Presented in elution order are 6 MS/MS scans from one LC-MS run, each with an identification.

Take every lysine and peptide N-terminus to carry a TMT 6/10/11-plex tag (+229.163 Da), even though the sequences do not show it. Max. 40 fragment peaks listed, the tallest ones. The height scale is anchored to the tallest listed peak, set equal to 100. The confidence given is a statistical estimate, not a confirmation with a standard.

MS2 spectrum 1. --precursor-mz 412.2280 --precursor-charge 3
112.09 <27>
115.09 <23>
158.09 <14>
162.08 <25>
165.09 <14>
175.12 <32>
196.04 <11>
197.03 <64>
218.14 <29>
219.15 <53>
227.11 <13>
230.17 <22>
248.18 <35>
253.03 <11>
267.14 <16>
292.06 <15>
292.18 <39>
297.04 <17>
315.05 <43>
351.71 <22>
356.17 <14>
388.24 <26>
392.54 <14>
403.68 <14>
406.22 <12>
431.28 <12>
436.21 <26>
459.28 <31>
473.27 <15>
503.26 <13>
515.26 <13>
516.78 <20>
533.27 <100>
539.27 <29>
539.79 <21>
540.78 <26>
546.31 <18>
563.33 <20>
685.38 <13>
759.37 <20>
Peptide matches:
1. GTASRPSSSR - 99%
Modified residues: only the fixed ones; Precursor mass error: -0.6 ppm; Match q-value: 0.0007; Protein: Vimentin (VIM, P08670); Precursor neutral mass: 1233.662 Da; Order not fixed by the main ion series: G1-T2
Peak annotations: 175.12 (y1), 436.21 (y4), 533.27 (y5), 267.14 (y5^2), 388.24 (b2), 459.28 (b3), 546.31 (b4), 351.71 (b5^2), 158.09 (y1-NH3), 515.26 (y5-H2O), 759.37 (y7-NH3), 685.38 (b5-NH3), 431.28 (a3), 406.22 (p-H2O^3), 112.09 (Imm-R-NH3), 230.17 (whole tag)

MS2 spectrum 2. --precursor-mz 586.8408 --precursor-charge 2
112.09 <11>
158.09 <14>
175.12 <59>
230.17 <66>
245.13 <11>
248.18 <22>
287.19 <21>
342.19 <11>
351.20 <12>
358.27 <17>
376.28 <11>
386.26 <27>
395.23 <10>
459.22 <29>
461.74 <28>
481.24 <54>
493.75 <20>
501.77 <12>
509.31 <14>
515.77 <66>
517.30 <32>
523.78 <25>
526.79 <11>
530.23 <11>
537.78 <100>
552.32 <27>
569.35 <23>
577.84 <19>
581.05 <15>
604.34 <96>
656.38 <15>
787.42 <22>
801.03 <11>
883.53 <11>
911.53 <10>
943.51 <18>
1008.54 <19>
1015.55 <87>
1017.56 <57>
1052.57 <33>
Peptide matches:
1. GVMSPPLSR - 99%
Modified residues: only the fixed ones; Precursor mass error: +7.2 ppm; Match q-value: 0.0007; Protein: Sterol regulatory element-binding protein 2 (SREBF2, Q12772); Precursor neutral mass: 1171.667 Da; Order not fixed by the main ion series: P5-L7
Peak annotations: 175.12 (y1), 569.35 (y5), 656.38 (y6), 787.42 (y7), 287.19 (b1), 386.26 (b2), 517.30 (b3), 604.34 (b4), 911.53 (b7), 158.09 (y1-NH3), 245.13 (y2-NH3), 552.32 (y5-NH3), 358.27 (a2), 883.53 (a7), 577.84 (p-H2O^2), 395.23 (int(SPPL)), 112.09 (Imm-R-NH3), 230.17 (whole tag)

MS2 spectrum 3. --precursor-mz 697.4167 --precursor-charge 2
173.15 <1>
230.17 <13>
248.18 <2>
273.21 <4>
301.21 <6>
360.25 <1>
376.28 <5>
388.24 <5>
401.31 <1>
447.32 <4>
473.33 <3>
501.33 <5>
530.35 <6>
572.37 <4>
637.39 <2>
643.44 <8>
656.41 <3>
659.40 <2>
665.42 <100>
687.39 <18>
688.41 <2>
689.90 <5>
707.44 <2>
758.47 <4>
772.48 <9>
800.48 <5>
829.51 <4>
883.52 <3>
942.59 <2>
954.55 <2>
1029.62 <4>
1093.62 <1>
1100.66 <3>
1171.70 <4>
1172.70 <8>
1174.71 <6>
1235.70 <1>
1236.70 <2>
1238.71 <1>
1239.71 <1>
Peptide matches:
1. ASLADIM[+15.9949]AK - 99%
Modified residues: oxidation on M7; Precursor mass error: +9.8 ppm; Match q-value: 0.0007; Protein: Large ribosomal subunit protein eL24 (RPL24, P83731); Precursor neutral mass: 1392.819 Da; Order not fixed by the main ion series: none
Peak annotations: 376.28 (y1), 447.32 (y2), 707.44 (y4), 1093.62 (y8), 301.21 (b1), 388.24 (b2), 501.33 (b3), 572.37 (b4), 687.39 (b5), 800.48 (b6), 530.35 (y3-CH4SO), 643.44 (y4-CH4SO), 758.47 (y5-CH4SO), 829.51 (y6-CH4SO), 942.59 (y7-CH4SO), 1029.62 (y8-CH4SO), 883.52 (b7-CH4SO), 954.55 (b8-CH4SO), 273.21 (a1), 360.25 (a2), 473.33 (a3), 659.40 (a5), 772.48 (a6), 665.42 (p-CH4SO^2), 688.41 (p-H2O^2), 230.17 (whole tag)

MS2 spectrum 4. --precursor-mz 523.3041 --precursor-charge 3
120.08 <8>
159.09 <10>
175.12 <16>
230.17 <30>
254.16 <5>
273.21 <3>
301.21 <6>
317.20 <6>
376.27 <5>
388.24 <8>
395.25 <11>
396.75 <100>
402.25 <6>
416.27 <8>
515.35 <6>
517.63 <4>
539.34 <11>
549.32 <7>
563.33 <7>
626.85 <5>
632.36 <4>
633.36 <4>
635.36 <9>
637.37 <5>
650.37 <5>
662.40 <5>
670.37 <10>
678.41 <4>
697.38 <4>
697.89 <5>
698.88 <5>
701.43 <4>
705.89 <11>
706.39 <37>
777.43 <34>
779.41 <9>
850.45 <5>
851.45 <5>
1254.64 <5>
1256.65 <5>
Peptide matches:
1. SVFSEAWKR - 99%
Modified residues: only the fixed ones; Precursor mass error: -1.2 ppm; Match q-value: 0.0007; Protein: Ras-associated and pleckstrin homology domains-containing protein 1 (RAPH1, Q70E73); Precursor neutral mass: 1566.890 Da; Order not fixed by the main ion series: W7-K8
Peak annotations: 175.12 (y1), 395.25 (y4^2), 317.20 (b1), 416.27 (b2), 563.33 (b3), 650.37 (b4), 779.41 (b5), 850.45 (b6), 515.35 (y2-NH3), 701.43 (y3-NH3), 632.36 (b4-H2O), 120.08 (Imm-F), 159.09 (Imm-W), 230.17 (whole tag), 851.45 (b6 iso1)

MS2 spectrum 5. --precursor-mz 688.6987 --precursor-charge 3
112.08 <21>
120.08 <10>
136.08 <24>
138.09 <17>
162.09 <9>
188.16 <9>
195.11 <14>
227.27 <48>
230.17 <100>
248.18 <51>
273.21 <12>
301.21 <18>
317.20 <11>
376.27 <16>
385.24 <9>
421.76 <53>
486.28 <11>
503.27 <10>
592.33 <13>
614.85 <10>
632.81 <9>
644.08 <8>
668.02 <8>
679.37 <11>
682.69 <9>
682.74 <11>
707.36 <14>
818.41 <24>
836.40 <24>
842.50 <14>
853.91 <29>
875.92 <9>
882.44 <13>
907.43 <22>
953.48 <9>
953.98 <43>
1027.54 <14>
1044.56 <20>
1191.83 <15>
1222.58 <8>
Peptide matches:
1. AQYDEAISDYFRK - 99%
Modified residues: only the fixed ones; Precursor mass error: +0.6 ppm; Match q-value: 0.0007; Protein: Bifunctional purine biosynthesis protein ATIC (ATIC, P31939); Precursor neutral mass: 2063.074 Da; Order not fixed by the main ion series: S8-D9, Y10-R12
Peak annotations: 376.27 (y1), 842.50 (y4), 421.76 (y4^2), 1044.56 (y6), 614.85 (y8^2), 679.37 (y9^2), 818.41 (y11^2), 882.44 (y12^2), 301.21 (b1), 592.33 (b3), 707.36 (b4), 836.40 (b5), 907.43 (b6), 1222.58 (b9), 1027.54 (y6-NH3), 273.21 (a1), 682.69 (p-H2O^3), 120.08 (Imm-F), 136.08 (Imm-Y), 230.17 (whole tag)

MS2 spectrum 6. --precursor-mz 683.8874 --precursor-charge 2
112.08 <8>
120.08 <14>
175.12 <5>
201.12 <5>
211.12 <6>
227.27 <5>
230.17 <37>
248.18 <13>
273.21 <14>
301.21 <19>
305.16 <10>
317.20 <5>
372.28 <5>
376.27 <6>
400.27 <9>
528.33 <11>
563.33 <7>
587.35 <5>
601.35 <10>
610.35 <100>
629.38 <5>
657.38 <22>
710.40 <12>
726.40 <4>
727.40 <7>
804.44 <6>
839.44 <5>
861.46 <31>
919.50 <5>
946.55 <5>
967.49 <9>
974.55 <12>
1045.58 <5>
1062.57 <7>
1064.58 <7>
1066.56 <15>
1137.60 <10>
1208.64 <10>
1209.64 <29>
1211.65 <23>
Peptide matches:
1. AVQEFGLARF - 99%
Modified residues: only the fixed ones; Precursor mass error: -0.4 ppm; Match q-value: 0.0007; Protein: PRELI domain-containing protein 1, mitochondrial (PRELID1, Q9Y255); Precursor neutral mass: 1365.760 Da; Order not fixed by the main ion series: none
Peak annotations: 563.33 (y5), 710.40 (y6), 839.44 (y7), 967.49 (y8), 1066.56 (y9), 301.21 (b1), 400.27 (b2), 528.33 (b3), 657.38 (b4), 804.44 (b5), 861.46 (b6), 974.55 (b7), 1045.58 (b8), 601.35 (b9^2), 305.16 (y2-NH3), 273.21 (a1), 372.28 (a2), 629.38 (a4), 946.55 (a7), 120.08 (Imm-F), 230.17 (whole tag)

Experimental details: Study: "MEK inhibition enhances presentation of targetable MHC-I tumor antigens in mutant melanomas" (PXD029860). The sample is from Homo sapiens. The study asks how MEK inhibition changes the repertoire of MHC-I-presented peptides in NRAS or BRAF mutant melanoma cell lines. Quantitative immunopeptidomics, with ubiquitination and protein expression profiling, compared MEK inhibitor-treated cells with controls to find upregulated tumor antigens that can then be targeted with pMHC-specific T cell engagers and antibody drug conjugates. Conditions of this sample: strain: SK-MEL-28; material: melanoma cells. For digestion, trypsin was used. Which instrument and fragmentation? Orbitrap Exploris 480 and HCD.